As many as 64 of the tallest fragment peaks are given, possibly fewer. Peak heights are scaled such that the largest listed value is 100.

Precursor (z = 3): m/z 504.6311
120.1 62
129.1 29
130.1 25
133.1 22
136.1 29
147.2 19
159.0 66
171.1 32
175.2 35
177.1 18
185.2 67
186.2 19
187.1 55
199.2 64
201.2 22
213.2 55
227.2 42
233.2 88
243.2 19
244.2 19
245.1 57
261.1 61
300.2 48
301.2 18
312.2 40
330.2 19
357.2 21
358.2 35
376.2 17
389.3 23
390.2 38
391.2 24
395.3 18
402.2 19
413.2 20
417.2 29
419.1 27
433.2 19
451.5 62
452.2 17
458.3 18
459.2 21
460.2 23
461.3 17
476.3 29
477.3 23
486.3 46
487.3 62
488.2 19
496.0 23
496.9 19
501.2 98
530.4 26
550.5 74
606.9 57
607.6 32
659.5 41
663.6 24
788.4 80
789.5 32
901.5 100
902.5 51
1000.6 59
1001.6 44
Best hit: DAILVVLEELNKR
ID confidence: very strong, 99%
Mods: none
Explained intensity: 42%
Bonds covered: 10 of 12
From protein: Vacuolar protein-sorting-associated protein 25 (A0A913XN02)
Residues: 75-87
Species: Exaiptasia diaphana
Neutral mass: 1510.871 Da
Order not shown by the fragments: D1-A2, N11-K12
Peaks accounted for: 175.2 (y1); 417.2 (y3); 530.4 (y4); 659.5 (y5); 330.2 (y5^2); 788.4 (y6); 901.5 (y7); 451.5 (y7^2); 1000.6 (y8); 501.2 (y8^2); 550.5 (y9^2); 606.9 (y10^2); 663.6 (y11^2); 187.1 (b2); 300.2 (b3); 413.2 (b4); 159.0 (a2); 789.5 (y6+i); 902.5 (y7+i); 1001.6 (y8+i)

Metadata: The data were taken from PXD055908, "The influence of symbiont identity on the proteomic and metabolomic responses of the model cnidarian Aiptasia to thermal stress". Biological source: Exaiptasia diaphana. Digested with trypsin. The measurements used Orbitrap Fusion Lumos as the mass spectrometer and HCD for fragmentation. Fragments were measured at unit resolution, so match them within 0.5 m/z.